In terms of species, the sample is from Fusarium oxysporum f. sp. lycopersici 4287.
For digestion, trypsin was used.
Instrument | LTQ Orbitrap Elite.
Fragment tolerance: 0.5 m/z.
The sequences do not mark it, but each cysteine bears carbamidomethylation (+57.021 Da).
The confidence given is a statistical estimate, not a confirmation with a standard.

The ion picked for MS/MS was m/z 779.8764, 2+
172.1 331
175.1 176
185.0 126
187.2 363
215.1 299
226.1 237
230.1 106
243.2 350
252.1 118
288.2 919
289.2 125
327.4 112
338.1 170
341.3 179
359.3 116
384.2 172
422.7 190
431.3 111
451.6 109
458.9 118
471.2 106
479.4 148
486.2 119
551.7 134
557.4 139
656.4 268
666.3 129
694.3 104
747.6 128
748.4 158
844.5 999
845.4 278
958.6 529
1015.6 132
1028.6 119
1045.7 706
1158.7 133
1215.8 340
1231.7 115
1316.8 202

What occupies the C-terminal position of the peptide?
Residue: arginine (R).

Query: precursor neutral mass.
Neutral mass = 2 × (m/z − 1.00728) = 1557.738 Da.

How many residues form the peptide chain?
15 amino acid residues.

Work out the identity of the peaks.
175.1,y1
288.2,y2
747.6,y6
844.5,y7
422.7,y7^2+
958.6,y8
1045.7,y9
1158.7,y10
1215.8,y11
1316.8,y12
694.3,y13^2+
172.1,b2
243.2,b3
226.1,b3-NH3
327.4,b4-NH3
384.2,b5-NH3
215.1,a3
845.4,y7 13C

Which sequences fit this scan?
NGATGLSNPNTEDIR [99%]

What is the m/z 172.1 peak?
That peak, m/z 172.1, is b2: the first 2 residues (NG), charge 1+.